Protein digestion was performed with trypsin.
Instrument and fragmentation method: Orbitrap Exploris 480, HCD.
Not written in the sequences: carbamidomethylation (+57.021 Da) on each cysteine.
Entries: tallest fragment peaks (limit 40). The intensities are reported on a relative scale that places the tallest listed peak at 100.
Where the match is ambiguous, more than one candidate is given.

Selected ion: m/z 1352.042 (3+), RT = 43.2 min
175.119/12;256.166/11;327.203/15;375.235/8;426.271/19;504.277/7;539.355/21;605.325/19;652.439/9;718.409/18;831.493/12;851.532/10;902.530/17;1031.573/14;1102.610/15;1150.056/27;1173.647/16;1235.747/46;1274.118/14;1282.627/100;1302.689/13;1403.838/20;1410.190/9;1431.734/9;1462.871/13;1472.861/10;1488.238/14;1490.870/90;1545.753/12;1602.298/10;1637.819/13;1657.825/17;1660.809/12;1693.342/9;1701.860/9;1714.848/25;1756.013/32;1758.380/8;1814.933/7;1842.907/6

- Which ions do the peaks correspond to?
  175.12 -> y(1)+ +R, 375.24 -> y(3)+ +TV, 504.28 -> y(4)+ +E, 605.33 -> y(5)+ +T, 718.41 -> y(6)+ +L, 831.49 -> y(7)+ +L, 902.53 -> y(8)+ +A, 1031.57 -> y(9)+ +E, 1102.61 -> y(10)+ +A, 1173.65 -> y(11)+ +A, 1302.69 -> y(12)+ +E, 1431.73 -> y(13)+ +E, 1657.83 -> y(15)+ +PE, 1714.85 -> y(16)+ +G, 1842.91 -> y(17)+ +Q, 1150.06 -> y(22)++, 1282.63 -> y(25)++ +PPA, 1410.19 -> y(28)++ +PAS, 1488.24 -> y(29)++ +R, 1545.75 -> y(30)++ +D, 1602.30 -> y(31)++ +L, 1637.82 -> y(32)++ +A, 1758.38 -> y(34)++ +LQ, 1814.93 -> y(35)++ +L, 256.17 -> b(3)+ +ALA, 327.20 -> b(4)+ +A, 426.27 -> b(5)+ +V, 539.36 -> b(6)+ +L, 652.44 -> b(7)+ +L, 851.53 -> b(9)+ +QA, 1235.75 -> b(12)+ +LDR, 1403.84 -> b(14)+ +PA, 1490.87 -> b(15)+ +S, 1756.01 -> b(18)+ +PPA, 1274.12 -> y(25)-NH3++, 1693.34 -> y(33)-NH3++, 1472.86 -> b(15)-H2O+, 1462.87 -> a(15)+

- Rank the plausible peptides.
  1. ALAAVLLQALDRPASPPAPSGSQQGPEEEAAEALLTETVR (99%)

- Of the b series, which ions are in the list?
  b3, b4, b5, b6, b7, b9, b12, b14, b15 and b18.

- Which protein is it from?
  Neurosecretory protein VGF (VGF, O15240), residues 81 to 120.

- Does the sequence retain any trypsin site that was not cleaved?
  Missed sites: 0.